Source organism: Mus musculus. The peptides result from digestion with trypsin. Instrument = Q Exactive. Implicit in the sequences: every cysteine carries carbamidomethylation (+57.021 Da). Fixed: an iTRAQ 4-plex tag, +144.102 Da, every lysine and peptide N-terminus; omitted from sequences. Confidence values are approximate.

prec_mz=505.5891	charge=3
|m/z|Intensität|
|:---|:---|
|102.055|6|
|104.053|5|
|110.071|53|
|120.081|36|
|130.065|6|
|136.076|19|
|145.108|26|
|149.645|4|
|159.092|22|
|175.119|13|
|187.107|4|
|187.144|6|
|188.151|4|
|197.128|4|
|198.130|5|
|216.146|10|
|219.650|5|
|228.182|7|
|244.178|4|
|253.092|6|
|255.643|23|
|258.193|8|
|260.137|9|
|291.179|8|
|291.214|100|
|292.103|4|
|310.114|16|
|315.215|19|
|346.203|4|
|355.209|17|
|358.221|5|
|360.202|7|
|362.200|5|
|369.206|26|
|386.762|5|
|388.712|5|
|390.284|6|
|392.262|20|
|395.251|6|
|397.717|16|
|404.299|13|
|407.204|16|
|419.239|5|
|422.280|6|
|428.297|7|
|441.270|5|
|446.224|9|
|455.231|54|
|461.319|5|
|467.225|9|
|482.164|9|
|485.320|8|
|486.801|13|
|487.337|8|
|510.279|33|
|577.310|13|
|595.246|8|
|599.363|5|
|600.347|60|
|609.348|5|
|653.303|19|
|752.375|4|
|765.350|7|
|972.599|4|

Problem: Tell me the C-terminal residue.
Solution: Arginine, written R.

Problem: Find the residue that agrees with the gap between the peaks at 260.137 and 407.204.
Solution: The residue matching the gap of 147.067 is phenylalanine (F), residue mass 147.068.

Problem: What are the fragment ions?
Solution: Imm-F 120.081; intact tag 145.108; Imm-W 159.092; Imm-Y 136.076; y4 653.303; b2 407.204; b4 577.310; y1 175.119; y3 467.225; b1 260.137; Imm-E 102.055; y5 752.375

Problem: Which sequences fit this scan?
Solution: {"DFIGWVWYER": "99%"}

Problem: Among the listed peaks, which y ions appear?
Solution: y1, y3, y4 and y5.

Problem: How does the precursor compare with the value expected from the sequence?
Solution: We calculate m/z 505.5898, so the error is -1.4 ppm.

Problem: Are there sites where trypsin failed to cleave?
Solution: No.

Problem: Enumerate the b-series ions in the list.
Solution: b1, b2 and b4.